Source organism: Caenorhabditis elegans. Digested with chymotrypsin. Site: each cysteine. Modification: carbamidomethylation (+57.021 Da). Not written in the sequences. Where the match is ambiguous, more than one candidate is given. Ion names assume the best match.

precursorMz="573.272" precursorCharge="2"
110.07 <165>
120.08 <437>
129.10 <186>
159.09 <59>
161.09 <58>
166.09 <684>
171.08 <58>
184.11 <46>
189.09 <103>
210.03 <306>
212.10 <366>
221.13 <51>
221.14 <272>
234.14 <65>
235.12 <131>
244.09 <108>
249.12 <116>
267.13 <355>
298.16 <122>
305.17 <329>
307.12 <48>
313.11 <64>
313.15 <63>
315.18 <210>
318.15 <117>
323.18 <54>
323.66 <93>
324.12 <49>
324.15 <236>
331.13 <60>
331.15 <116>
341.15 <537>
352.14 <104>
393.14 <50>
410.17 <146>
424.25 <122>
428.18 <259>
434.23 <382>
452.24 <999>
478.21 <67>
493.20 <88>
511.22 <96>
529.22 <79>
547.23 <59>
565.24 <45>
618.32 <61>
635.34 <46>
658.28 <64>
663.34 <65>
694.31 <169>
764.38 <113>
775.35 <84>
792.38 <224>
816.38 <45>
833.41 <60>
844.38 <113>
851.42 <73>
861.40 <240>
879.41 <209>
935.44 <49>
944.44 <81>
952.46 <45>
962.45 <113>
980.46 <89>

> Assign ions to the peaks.
452.24 b_3+, 166.09 y_1+, 341.15 int PNE, 120.08 F immonium, 434.23 b_3-H2O+, 212.10 int PN, 267.13 y_2+, 428.18 int PNES, 861.40 b_7-H2O+, 324.15 int WH, 792.38 b_6+, 315.18 b_2+, 879.41 b_7+, 694.31 y_6+, 110.07 H immonium, 235.12 int HP, 298.16 b_2-NH3+, 424.25 a_3+, 249.12 y_2-H2O+, 764.38 a_6+, 962.45 b_8-H2O+, 244.09 int NE, 189.09 int ST, 323.66 b_5-NH3++, 980.46 b_8+, 775.35 b_6-NH3+, 529.22 int PNEST, 851.42 a_7+, 478.21 int HPNE, 663.34 b_5+, 313.11 int NES-H2O, 331.13 int NES, 159.09 W immonium, 161.09 int ST-CO, 171.08 int ST-H2O, 184.11 int PN-CO, 635.34 a_5+, 952.46 a_8+

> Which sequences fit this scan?
KWHPNESTF (prob. 99%)

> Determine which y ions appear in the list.
y1, y2 and y6.

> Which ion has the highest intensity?
That's b_3+ at m/z 452.24, in other words the first 3 residues (KWH), charge 1+.

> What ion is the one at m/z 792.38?
Ion b_6+ is the peak at m/z 792.38: the first 6 residues (KWHPNE), charge 1+.